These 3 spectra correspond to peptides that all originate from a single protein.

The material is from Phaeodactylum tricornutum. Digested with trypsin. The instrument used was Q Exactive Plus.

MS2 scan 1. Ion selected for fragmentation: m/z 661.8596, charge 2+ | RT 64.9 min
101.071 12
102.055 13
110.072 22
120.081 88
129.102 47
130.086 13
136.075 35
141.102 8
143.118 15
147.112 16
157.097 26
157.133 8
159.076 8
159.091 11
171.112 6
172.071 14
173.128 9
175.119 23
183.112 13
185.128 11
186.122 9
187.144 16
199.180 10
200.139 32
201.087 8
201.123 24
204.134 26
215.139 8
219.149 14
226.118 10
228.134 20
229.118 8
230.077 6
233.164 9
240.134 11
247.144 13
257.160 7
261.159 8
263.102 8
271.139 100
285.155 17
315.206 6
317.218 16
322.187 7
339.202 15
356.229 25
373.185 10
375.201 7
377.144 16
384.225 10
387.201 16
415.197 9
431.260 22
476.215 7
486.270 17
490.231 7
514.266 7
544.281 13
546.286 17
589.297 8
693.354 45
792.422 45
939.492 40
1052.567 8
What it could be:
1) VGNLFVFDNLGK 0.99
Assigned peaks:
271.139  b3
120.081  imm F
129.102  a2
792.422  y7
693.354  y6
939.492  y8
200.139  internal NL-CO
204.134  y2
157.097  b2
356.229  a4
431.260  y4
228.134  internal NL
285.155  internal GNL
546.286  y5
147.112  y1
317.218  y3
377.144  internal FDN
143.118  internal LG-CO
172.071  internal GN
219.149  internal FV-CO
130.086  y1-NH3
247.144  internal FV
384.225  b4
233.164  internal LF-CO
186.122  y2-H2O
261.159  internal LF
1052.567  y9
263.102  internal FD
375.201  internal NLF
476.215  internal VFDN
490.231  internal FDNL
514.266  b5-NH3
171.112  internal LG
230.077  internal DN

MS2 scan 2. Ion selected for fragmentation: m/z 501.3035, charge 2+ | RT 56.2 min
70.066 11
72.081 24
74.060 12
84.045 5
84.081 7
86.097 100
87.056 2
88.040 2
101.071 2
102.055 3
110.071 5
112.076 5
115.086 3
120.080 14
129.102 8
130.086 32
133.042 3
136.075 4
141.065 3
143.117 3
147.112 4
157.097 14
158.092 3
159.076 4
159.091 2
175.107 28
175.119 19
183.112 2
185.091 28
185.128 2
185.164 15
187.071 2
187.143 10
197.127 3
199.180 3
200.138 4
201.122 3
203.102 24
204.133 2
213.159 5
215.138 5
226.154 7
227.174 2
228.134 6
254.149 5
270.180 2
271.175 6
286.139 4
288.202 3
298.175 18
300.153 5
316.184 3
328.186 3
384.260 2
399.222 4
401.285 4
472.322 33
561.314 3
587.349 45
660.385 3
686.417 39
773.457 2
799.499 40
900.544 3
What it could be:
1) TTLVDALIR 0.99
Assigned peaks:
86.097  imm L/I
587.349  y5
799.499  y7
686.417  y6
472.322  y4
175.107  a2
185.091  b2-H2O
72.081  imm V
203.102  b2
175.119  y1
298.175  b3-H2O
185.164  internal LV-CO
74.060  a1
187.143  internal TL-CO
271.175  y2-NH3
213.159  internal LV
300.153  internal DAL
215.138  internal TL
286.139  internal VDA
399.222  internal LVDA
401.285  y3
159.076  internal DA-CO
288.202  y2
158.092  y1-NH3
316.184  b3
199.180  internal LI-CO
900.544  y8
328.186  internal LVD
197.127  internal TL-H2O
185.128  internal AL
227.174  internal LI
187.071  internal DA
384.260  y3-NH3
88.040  imm D

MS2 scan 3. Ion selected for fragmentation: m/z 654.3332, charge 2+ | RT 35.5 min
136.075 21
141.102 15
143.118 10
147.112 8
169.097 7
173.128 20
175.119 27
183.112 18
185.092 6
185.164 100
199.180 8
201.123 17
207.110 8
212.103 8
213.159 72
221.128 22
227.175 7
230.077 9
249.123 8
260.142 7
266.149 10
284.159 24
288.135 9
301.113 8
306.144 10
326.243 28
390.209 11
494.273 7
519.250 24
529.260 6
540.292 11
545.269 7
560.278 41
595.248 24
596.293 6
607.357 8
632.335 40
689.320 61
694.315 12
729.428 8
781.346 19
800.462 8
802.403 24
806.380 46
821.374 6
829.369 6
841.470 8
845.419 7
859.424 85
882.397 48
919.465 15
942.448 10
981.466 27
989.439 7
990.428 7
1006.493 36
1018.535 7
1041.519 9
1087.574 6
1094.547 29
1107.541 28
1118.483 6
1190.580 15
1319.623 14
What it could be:
1) VTTFGIEGAQER 0.99
Assigned peaks:
859.424  y8
689.320  y6
560.278  y5
1006.493  y9
1107.541  y10
175.119  y1
284.159  b3-H2O
802.403  y7
173.128  a2
183.112  b2-H2O
201.123  b2
1190.580  y11-H2O
306.144  internal TFG
288.135  internal TFG-H2O
545.269  y10-H2O^2+
Probably mixed in: VILVTSVGC[+57.0215]GSSK, 2+, precursor 653.86. Ions: y1 147.112, b2 213.159, b3 326.243, y6 595.248, y7 694.315, y8 781.346, y9 882.397, y10 981.466, y11 1094.547

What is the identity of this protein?
Tr-type G domain-containing protein (PHATRDRAFT_23444, B7GBQ5).

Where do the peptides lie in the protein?
TTLVDALIR (80-88), VGNLFVFDNLGK (317-328), VTTFGIEGAQER (570-581).

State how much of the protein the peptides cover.
Together they cover 33 out of 676 residues (5%).